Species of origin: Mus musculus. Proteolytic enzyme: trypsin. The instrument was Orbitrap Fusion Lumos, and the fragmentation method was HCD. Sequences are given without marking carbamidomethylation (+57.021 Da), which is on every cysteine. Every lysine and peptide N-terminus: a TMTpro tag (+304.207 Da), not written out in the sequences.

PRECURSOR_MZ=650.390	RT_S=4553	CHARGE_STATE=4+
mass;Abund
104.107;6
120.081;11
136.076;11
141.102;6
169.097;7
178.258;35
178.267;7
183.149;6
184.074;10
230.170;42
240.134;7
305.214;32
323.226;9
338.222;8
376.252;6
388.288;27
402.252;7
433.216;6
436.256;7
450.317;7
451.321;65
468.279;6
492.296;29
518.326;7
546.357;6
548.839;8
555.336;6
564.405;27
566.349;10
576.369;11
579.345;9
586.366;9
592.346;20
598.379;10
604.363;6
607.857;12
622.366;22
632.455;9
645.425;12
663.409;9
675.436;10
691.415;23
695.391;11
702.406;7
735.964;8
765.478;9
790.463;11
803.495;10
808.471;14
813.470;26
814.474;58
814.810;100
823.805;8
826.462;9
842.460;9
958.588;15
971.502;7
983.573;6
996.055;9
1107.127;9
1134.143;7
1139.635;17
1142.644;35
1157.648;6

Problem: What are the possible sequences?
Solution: MKDIVKEFEDK, 0.99

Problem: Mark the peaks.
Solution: imm F at 120.081; tag ion at 305.214; b1 at 436.256; y1 at 451.321; b3 2+ at 492.296; b4 2+ at 548.839; y2 at 566.349; b7 3+ at 586.366; b5 2+ at 598.379; y3 at 695.391; y6 2+ at 702.406; y4 at 842.460; y5 at 971.502

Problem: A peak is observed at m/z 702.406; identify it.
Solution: m/z 702.406 corresponds to y6 2+, i.e. the last 6 residues (KEFEDK), charge 2+.